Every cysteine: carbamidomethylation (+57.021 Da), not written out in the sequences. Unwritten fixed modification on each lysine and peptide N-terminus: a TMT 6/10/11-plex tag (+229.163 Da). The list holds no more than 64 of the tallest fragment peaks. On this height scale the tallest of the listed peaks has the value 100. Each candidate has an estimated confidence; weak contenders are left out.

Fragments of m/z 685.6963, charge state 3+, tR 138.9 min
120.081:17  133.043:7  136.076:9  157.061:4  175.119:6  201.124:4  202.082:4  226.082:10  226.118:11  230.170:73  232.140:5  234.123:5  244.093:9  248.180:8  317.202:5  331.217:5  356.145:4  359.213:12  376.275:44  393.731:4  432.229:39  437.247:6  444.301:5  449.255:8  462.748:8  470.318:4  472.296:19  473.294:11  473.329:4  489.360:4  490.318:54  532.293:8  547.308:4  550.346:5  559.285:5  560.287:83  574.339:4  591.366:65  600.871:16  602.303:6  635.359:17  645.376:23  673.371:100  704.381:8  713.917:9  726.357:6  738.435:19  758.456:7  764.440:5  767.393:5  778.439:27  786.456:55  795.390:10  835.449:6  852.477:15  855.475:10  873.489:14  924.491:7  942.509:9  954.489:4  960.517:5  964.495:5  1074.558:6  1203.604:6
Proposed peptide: SDQLLSSNENFTNK (near certain)
Theoretical neutral mass: 2054.0686 Da | Precursor mass error: -0.7 ppm | Matched intensity: 71% | Backbone bonds with an ion: 13 of 13 | From protein: Thyroid receptor-interacting protein 11 (TRIP11, Q15643) | Precursor neutral mass: 2054.067 Da | Residues the ladder does not order: none
Peak labels:
Imm-F 120.081
int LS 201.124
int SN 202.082
tag ion 230.170
int DQ 244.093
b1 317.202
y1 376.275
b2 432.229
y2-NH3 473.294
y2 490.318
a3 532.293
b3 560.287
y3-NH3 574.339
y3 591.366
a4 645.376
b4 673.371
y4 738.435
a5 758.456
b5 786.456
y5-NH3 835.449
y5 852.477
b6-H2O 855.475
b6 873.489
b7-H2O 942.509
b7 960.517
y6-NH3 964.495
b8 1074.558
b9 1203.604

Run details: The sample material stems from Homo sapiens. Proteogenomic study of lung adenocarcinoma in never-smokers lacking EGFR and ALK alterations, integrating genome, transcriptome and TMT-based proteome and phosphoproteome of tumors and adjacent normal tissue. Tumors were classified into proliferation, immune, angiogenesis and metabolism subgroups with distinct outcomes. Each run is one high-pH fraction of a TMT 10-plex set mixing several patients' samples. Sample details: material: lung tissue; clinical group: never-smoker lung adenocarcinoma without EGFR or ALK alteration; extract: tryptic peptides, high-pH reversed-phase fraction, global proteome; fraction: 12. Protease used: trypsin. Instrument: Q Exactive, HCD.